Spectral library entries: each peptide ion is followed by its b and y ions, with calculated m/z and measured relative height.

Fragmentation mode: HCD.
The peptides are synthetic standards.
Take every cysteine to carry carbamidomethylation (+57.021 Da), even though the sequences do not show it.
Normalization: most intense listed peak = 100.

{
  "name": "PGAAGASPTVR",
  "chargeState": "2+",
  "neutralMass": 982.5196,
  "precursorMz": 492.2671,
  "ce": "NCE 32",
  "mz": [155.081,175.119,226.119,274.187,297.156,354.177,375.235,425.214,472.288,512.246,559.320,630.357,687.378,710.347,758.416,829.453,886.474],
  "intensity": [56,13,73,1,27,7,2,6,20,3,30,21,100,2,63,41,92],
  "assignment": ["b2+","y1+","b3+","y2+","b4+","b5+","y3+","b6+","y4+","b7+","y5+","y6+","y7+","b9+","y8+","y9+","y10+"]
}

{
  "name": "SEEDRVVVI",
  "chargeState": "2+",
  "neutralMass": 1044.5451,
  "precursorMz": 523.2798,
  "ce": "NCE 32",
  "mz": [132.102,217.082,231.170,358.664,617.253,700.435,716.321,815.389,829.478,914.458],
  "intensity": [47,17,34,8,17,7,42,100,39,45],
  "assignment": ["y1+","b2+","y2+","b6++","b5+","y6+","b6+","b7+","y7+","b8+"]
}

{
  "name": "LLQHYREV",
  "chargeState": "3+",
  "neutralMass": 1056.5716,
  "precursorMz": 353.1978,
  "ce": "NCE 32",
  "mz": [118.086,227.175,352.180,403.230,416.209,472.751,566.293,703.352,831.411],
  "intensity": [6,1,51,24,2,5,89,100,16],
  "assignment": ["y1+","b2+","y5++","y3+","y6++","y7++","y4+","y5+","y6+"]
}

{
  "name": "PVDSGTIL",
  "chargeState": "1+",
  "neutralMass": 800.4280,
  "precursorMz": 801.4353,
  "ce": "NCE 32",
  "mz": [197.128,245.186,312.155,399.187,456.209,557.257,670.341],
  "intensity": [37,8,100,38,52,74,16],
  "assignment": ["b2+","y2+","b3+","b4+","b5+","b6+","b7+"]
}

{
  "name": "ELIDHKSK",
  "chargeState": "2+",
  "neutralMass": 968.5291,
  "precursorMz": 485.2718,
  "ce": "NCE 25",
  "mz": [147.113,234.145,243.134,250.153,307.666,356.218,362.240,364.208,412.219,420.751,471.245,499.299,608.304,614.326,727.410,736.399,823.431,840.494],
  "intensity": [19,20,51,6,5,4,14,35,4,27,9,50,5,75,100,13,22,2],
  "assignment": ["y1+","y2+","b2+","y4++","y5++","b3+","y3+","y6++","b7++","y7++","b4+","y4+","b5+","y5+","y6+","b6+","b7+","y7+"]
}

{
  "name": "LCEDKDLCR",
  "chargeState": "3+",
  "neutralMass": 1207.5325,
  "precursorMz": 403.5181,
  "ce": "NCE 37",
  "mz": [175.119,274.122,335.150,346.181,403.695,448.234,468.216,548.232,563.261,691.356,761.313,806.383,935.425],
  "intensity": [56,10,40,12,4,98,2,8,100,35,2,36,6],
  "assignment": ["y1+","b2+","y2+","y5++","y6++","y3+","y7++","y8++","y4+","y5+","b6+","y6+","y7+"]
}

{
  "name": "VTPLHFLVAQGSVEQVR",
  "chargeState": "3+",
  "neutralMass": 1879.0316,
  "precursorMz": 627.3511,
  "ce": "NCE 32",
  "mz": [175.119,201.123,274.187,315.682,348.197,402.246,404.739,454.274,531.289,548.319,630.357,695.388,717.389,735.397,774.410,808.472,840.465,890.989,902.469,907.540,973.506,978.577,1072.575,1185.659,1332.727],
  "intensity": [11,29,4,2,14,16,2,2,43,5,26,7,28,14,100,23,18,2,31,15,34,10,15,13,12],
  "assignment": ["y1+","b2+","y2+","y5++","b6++","y3+","b7++","b8++","y4+","b5+","y5+","b6+","y6+","y13++","y7+","b7+","y15++","y16++","y8+","b8+","y9+","b9+","y10+","y11+","y12+"]
}

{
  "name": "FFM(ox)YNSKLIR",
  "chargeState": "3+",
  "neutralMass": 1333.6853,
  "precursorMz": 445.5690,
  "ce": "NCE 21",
  "mz": [175.119,288.203,295.144,365.732,401.287,442.180,447.264,520.781,594.316,616.414,730.457,893.520],
  "intensity": [2,2,9,1,6,3,17,100,76,2,2,3],
  "assignment": ["y1+","y2+","b2+","y6++","y3+","b3+","y7++","y8++","y9++","y5+","y6+","y7+"]
}

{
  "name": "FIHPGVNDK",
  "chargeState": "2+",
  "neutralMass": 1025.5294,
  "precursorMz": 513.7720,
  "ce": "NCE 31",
  "mz": [147.113,261.160,262.140,315.166,376.183,383.696,398.219,440.238,475.251,532.273,629.325,651.361,765.404,766.384,879.468,880.431],
  "intensity": [7,4,3,6,7,53,46,2,2,14,100,2,2,18,1,3],
  "assignment": ["y1+","b2+","y2+","y6++","y3+","y7++","b3+","y8++","y4+","y5+","y6+","b6+","b7+","y7+","y8+","b8+"]
}

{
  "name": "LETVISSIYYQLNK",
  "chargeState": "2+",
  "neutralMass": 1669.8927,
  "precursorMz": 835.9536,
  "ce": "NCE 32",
  "mz": [147.113,243.134,261.156,344.182,374.240,443.250,502.298,556.334,643.366,665.362,730.398,828.425,941.509,1028.541,1115.573,1228.657,1327.726,1428.773],
  "intensity": [9,100,30,86,31,29,33,5,2,41,2,51,18,31,82,52,9,11],
  "assignment": ["y1+","b2+","y2+","b3+","y3+","b4+","y4+","b5+","b6+","y5+","b7+","y6+","y7+","y8+","y9+","y10+","y11+","y12+"]
}

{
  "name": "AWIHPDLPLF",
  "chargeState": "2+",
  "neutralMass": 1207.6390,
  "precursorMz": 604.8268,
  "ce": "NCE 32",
  "mz": [166.086,258.124,279.170,360.677,371.208,376.223,417.219,465.745,508.267,605.319,701.387,720.346,833.430,930.483,951.530,1043.567],
  "intensity": [50,8,5,2,2,13,5,14,30,2,1,16,100,4,1,19],
  "assignment": ["y1+","b2+","y2+","b6++","b3+","y3+","b7++","b8++","b4+","b5+","y6+","b6+","b7+","b8+","y8+","b9+"]
}

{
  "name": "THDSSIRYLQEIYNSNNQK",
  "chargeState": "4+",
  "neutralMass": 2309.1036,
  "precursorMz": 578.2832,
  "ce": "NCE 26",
  "mz": [147.113,239.114,275.171,352.670,354.141,389.214,401.204,434.201,444.218,480.730,503.257,537.272,574.281,590.289,601.302,603.292,665.823,704.332,722.365,803.897,867.396],
  "intensity": [3,6,1,2,2,1,3,5,3,3,4,12,2,14,25,1,100,23,18,2,19],
  "assignment": ["y1+","b2+","y2+","y6++","b3+","y3+","b10+++","y7++","b11+++","b8++","y4+","b9++","b14+++","y5+","b10++","b15+++","b11++","y6+","b12++","b13++","y7+"]
}